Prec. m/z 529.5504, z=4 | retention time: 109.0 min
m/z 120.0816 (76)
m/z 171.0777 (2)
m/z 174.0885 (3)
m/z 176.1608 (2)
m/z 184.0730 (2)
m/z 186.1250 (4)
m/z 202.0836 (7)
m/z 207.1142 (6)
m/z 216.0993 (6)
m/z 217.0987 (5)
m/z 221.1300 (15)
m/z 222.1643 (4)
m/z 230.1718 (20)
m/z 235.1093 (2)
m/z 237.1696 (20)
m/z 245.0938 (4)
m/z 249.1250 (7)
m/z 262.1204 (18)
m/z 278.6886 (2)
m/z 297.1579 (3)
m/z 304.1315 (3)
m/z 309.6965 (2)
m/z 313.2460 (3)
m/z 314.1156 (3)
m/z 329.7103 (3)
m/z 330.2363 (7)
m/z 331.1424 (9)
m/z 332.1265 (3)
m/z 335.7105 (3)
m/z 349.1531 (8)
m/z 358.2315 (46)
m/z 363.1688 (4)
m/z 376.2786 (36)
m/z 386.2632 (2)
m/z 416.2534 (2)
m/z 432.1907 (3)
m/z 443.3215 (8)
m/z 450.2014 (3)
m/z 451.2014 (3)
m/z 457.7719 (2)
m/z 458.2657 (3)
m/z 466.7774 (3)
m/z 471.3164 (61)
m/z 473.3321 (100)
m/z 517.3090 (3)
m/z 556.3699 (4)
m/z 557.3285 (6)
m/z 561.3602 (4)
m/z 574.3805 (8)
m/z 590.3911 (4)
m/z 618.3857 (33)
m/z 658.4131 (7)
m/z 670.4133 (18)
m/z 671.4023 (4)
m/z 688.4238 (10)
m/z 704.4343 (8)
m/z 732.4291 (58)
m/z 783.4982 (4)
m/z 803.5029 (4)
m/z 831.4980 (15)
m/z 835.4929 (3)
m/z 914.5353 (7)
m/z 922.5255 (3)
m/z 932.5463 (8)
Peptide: (tmt)-QIFNVTFNSFNTPK(tmt)
Match probability: 99%
Mods: a TMT 6/10/11-plex tag on the N-terminus and a TMT 6/10/11-plex tag on K14
Calculated mass: 2114.1566 Da
Error: +7.5 ppm
Bond coverage: 12 of 13
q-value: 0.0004
Precursor neutral mass: 2114.172 Da
Labelled peaks: 120.0816: immonium F; 174.0885: internal-NS-CO; 184.0730: internal-NS-H2O; 202.0836: internal-NS; 207.1142: internal-SF-CO; 216.0993: internal-NT; 217.0987: internal-SF-H2O; 221.1300: internal-TF-CO; 230.1718: tag ion; 235.1093: internal-SF; 237.1696: y2(2+); 249.1250: internal-TF; 262.1204: internal-FN; 278.6886: y3-H2O(2+); 330.2363: a1; 331.1424: internal-FNS-H2O; 335.7105: y4-H2O(2+); 349.1531: internal-FNS; 358.2315: b1; 363.1688: internal-TFN; 376.2786: y1; 443.3215: a2; 450.2014: internal-TFNS; 471.3164: b2; 473.3321: y2; 556.3699: y3-H2O; 574.3805: y3; 590.3911: a3; 618.3857: b3; 670.4133: y4-H2O; 671.4023: y4-NH3; 688.4238: y4; 704.4343: a4; 732.4291: b4; 803.5029: a5; 831.4980: b5; 835.4929: y5; 914.5353: b6-H2O; 922.5255: y6; 932.5463: b6

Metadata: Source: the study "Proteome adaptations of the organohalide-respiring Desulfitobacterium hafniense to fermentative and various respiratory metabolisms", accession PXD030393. Sample origin: Desulfitobacterium hafniense DCB-2. Recorded for this sample: strain: DCB-2; material: cells; extract: OFF-Gel peptide fraction; fraction: 12. Digested with trypsin. Which instrument and fragmentation? Orbitrap Fusion Lumos and HCD.